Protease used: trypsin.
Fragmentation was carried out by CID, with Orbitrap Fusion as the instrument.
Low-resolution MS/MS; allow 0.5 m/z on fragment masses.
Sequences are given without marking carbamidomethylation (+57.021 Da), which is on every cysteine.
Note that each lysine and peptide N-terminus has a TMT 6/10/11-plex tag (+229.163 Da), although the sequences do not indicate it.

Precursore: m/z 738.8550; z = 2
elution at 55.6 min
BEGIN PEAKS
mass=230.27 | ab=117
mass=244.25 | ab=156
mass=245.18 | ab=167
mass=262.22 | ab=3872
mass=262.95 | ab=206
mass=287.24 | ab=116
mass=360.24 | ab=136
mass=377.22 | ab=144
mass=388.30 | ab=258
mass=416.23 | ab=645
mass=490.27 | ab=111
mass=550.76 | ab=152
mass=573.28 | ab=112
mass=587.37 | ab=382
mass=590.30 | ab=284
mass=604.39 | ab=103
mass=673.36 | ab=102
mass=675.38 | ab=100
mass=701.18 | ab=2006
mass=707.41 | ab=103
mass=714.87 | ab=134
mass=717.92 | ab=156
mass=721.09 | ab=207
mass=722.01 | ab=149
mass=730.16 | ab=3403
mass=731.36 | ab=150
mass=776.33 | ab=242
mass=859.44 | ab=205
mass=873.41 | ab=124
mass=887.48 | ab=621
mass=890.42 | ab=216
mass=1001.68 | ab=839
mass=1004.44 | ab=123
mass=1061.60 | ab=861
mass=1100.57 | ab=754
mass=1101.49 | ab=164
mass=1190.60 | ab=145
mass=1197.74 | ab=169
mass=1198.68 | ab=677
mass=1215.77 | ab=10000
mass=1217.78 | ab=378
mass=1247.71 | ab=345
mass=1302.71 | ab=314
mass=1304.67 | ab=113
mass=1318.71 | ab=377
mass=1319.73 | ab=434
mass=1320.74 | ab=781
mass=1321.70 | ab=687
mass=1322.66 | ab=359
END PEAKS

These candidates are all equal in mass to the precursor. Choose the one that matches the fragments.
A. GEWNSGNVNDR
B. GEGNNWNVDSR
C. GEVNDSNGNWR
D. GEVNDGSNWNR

B, peptide GEGNNWNVDSR.

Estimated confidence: 99%
Assignments:
y_2: 262.22
a_2: 388.30
b_2: 416.23
b_4: 587.37
y_5: 590.30
b_5: 701.18
parent-H2O^2+: 730.16
y_6: 776.33
a_6: 859.44
b_6: 887.48
y_7: 890.42
b_7: 1001.68
y_9: 1061.60
b_8: 1100.57
b_8 iso1: 1101.49
b_9-NH3: 1198.68
b_9: 1215.77
b_10: 1302.71